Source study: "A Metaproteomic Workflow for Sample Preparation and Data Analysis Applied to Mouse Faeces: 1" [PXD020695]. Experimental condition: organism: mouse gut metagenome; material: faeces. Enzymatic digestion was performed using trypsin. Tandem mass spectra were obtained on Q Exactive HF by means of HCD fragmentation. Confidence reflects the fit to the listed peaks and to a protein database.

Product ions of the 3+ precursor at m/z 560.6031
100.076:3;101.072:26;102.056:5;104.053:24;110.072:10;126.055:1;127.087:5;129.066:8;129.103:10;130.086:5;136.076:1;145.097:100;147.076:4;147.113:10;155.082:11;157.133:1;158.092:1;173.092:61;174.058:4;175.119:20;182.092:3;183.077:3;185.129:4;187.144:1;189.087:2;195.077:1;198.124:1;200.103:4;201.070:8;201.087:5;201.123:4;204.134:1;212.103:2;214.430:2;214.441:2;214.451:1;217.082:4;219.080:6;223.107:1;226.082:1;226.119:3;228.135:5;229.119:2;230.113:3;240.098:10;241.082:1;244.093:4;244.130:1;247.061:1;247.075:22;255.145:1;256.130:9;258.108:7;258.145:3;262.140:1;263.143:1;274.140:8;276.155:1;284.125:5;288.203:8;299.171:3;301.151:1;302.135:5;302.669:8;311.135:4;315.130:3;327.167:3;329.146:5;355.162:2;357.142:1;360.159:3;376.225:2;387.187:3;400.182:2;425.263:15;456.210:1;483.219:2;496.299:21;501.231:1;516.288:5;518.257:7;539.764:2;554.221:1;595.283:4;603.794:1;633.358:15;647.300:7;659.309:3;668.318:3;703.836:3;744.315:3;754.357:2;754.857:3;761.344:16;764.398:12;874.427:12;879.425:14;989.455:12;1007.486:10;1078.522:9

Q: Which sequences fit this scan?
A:
1. TATADQAQEMHAHIR, 99%

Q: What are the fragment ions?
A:
101.072: imm(Q)
102.056: imm(E)
104.053: imm(M)
110.072: imm(H)
145.097: a2
155.082: b2-H2O
158.092: y1-NH3
173.092: b2
175.119: y1
200.103: int(QA)
226.119: int(ATA-H2O)
230.113: int(QE-CO)
240.098: int(QE-H2O)
244.093: int(DQ)
244.130: int(ATA)
256.130: b3-H2O
258.108: int(QE)
274.140: b3
288.203: y2
311.135: int(AQE-H2O)
315.130: int(ADQ)
327.167: b4-H2O
329.146: int(AQE)
425.263: y3
496.299: y4
633.358: y5
668.318: y11++
703.836: y12++
754.357: y13++
764.398: y6

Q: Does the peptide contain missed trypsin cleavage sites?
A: Zero.

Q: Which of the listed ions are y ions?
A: y1, y2, y3, y4, y5, y6, y11, y12 and y13.